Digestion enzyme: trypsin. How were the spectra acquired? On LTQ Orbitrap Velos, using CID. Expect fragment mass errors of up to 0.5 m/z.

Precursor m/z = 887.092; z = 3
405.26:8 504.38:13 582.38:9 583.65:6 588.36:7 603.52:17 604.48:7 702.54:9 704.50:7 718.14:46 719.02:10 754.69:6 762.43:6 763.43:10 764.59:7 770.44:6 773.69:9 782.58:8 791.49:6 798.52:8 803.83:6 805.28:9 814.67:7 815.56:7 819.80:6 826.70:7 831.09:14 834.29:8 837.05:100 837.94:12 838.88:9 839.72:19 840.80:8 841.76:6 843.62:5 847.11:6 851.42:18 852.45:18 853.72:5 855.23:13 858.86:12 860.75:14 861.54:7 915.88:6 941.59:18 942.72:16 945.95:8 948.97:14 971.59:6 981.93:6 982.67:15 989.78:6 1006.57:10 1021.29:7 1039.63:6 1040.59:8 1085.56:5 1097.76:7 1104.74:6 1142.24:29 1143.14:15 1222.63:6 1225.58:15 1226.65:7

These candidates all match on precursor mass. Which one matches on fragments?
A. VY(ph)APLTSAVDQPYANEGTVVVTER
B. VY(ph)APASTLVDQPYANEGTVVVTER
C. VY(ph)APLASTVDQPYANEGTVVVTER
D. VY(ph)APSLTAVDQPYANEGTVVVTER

B fits best. Match counts for b and y ions: 12 for A, 16 for B, 13 for C and 12 for D.

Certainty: high
Other possibilities: VYAPAS(ph)TLVDQPYANEGTVVVTER, very low
Explained peaks for the first candidate: y3 (405.26), y4 (504.38), b5 (582.38), y5 (603.52), y5 isotope (604.48), y6 (702.54), y13 2+ (718.14), b7 (770.44), y15 2+ (839.72), y8-NH3 (843.62), y8 (860.75), y17 2+ (945.95), b9 (982.67), y9 (989.78), y19 2+ (1039.63), b10 (1097.76), b11 (1225.58), b11 isotope (1226.65)